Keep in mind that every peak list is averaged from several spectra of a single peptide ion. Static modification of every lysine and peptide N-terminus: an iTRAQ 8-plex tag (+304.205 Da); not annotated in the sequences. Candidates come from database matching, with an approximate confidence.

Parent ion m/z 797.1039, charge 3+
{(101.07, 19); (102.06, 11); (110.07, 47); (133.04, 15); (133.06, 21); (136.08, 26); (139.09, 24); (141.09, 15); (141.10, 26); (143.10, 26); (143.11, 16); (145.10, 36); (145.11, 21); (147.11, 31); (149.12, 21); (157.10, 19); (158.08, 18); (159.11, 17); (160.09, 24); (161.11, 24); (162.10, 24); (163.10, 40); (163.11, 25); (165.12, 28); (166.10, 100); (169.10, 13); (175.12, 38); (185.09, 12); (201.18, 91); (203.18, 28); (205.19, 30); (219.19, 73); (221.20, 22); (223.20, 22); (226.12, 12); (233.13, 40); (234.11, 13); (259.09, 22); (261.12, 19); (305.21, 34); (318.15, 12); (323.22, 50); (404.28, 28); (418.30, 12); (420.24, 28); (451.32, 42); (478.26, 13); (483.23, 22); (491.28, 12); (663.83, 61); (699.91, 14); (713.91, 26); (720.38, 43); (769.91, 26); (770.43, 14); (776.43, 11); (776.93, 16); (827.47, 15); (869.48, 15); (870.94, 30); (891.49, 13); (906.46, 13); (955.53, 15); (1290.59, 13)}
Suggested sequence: VGFFNPIASEKEEGTR
Match probability: 90%
Modified residues: only the fixed ones | Explained intensity: 9% | From protein: Small ribosomal subunit protein bS16 (rpsP, P0A7T3) | Residues: 36-51 | Protein's organism: Escherichia coli | Residues the ladder does not order: G2-F3, F4-N5, P6-T15
Peak identities:
* 102.06 = E immonium
* 175.12 = y(1)
* 305.21 = intact tag
* 404.28 = b(1)
* 869.48 = b(5)
* 891.49 = y(13)^2
* 955.53 = b(12)-H2O^2

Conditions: Origin (species): Escherichia coli. Acquired with HCD fragmentation.